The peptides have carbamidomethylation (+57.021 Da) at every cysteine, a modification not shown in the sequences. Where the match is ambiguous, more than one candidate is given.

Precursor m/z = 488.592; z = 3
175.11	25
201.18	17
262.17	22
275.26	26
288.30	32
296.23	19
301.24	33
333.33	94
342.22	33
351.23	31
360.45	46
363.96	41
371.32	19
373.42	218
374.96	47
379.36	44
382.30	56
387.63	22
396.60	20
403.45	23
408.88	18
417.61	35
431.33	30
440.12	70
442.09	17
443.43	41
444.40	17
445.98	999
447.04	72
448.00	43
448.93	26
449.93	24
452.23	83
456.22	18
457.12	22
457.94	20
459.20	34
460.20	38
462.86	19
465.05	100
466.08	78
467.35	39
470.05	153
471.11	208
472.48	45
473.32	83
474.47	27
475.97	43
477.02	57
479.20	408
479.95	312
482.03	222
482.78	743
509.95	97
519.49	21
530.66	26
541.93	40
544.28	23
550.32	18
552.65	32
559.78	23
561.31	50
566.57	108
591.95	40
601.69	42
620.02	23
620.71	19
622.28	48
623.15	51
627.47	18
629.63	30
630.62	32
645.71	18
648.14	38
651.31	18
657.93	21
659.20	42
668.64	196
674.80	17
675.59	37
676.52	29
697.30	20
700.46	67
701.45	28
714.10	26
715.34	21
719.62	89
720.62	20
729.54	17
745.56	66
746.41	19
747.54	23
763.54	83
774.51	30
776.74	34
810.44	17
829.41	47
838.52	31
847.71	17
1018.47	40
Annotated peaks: 175.11 -> y1; 262.17 -> y2; 333.33 -> y3; 561.31 -> y5; 745.56 -> y7; 373.42 -> y7++; 473.32 -> y9++; 668.64 -> y13++; 445.98 -> y13+++; 382.30 -> b5; 519.49 -> b6; 719.62 -> b8; 452.23 -> b10++; 1018.47 -> b11; 509.95 -> b11++; 566.57 -> b12++; 482.78 -> p-H2O+++; 720.62 -> b8 isotope; 746.41 -> y7 isotope
Peptide call: AGPGVHLSPSDIASR
Conf.: 99%
Intensity explained: 44%
Cleavages seen: 9 of 14
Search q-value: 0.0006
Stretches of unproven order: A1-G2, P3-V5, L7-S8, P9-S10

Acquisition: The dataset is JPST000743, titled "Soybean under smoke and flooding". Proteins were subjected to digestion with trypsin. The instrument used was LTQ Orbitrap. MS2 resolution: low (0.5 m/z tolerance).